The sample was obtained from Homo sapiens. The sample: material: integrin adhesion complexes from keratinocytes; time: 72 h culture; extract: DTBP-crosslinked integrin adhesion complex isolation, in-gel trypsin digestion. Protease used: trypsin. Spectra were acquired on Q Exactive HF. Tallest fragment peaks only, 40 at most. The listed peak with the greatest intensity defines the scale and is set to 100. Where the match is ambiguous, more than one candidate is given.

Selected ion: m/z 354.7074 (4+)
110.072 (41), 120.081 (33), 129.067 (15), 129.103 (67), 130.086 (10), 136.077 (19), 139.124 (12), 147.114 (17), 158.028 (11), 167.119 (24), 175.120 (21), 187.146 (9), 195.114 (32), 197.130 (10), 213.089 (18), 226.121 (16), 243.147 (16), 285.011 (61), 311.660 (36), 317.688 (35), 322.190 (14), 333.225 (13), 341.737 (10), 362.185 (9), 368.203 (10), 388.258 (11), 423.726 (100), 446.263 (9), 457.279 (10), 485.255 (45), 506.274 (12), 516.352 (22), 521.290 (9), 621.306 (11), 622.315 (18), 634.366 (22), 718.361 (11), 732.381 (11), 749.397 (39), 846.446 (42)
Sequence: LTNKLPDLW[Dioxidation]RK
Match probability: 90%
Explained intensity: 41%
Backbone bonds with an ion: 6 of 10
Organism: Homo sapiens
Residues whose order the peaks leave open: L1-K4, W9-R10
Peak annotations: 129.10 y1-H2O; 130.09 y1-NH3; 147.11 y1; 187.15 a2; 197.13 b2-H2O; 317.69 y4 2+; 423.73 y6 2+; 457.28 b4; 521.29 y3; 634.37 y4; 732.38 y5-NH3; 749.40 y5; 846.45 y6